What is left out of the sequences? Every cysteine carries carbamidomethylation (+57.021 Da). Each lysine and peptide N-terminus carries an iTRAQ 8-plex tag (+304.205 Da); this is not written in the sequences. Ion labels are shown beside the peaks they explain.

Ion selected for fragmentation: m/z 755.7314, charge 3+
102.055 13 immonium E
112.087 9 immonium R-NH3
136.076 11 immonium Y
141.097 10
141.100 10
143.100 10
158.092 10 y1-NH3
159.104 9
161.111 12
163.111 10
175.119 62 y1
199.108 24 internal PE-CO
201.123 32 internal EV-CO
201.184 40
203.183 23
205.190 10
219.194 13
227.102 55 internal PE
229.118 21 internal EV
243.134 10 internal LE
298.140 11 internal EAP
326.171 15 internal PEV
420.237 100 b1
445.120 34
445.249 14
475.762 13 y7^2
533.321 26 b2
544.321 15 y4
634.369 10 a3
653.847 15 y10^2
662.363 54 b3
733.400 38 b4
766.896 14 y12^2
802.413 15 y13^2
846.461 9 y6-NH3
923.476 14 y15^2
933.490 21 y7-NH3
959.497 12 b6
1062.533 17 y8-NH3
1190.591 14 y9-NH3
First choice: DLEAPEVQESYRQQLR - 99%
Modifications: only the fixed ones
Precursor mass error: +0.9 ppm
Bonds covered: 8 of 15
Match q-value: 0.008
Order taken from the database: P5-E6, V7-E9, S10-R12, Q13-L15

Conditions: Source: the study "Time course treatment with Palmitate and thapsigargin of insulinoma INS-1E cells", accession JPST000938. In terms of species, the sample is from Rattus rattus. Sample conditions: material: INS-1E insulinoma cells; strain: INS-1E. Digestion enzyme: trypsin. Instrument: LTQ Orbitrap Velos; fragmentation: HCD.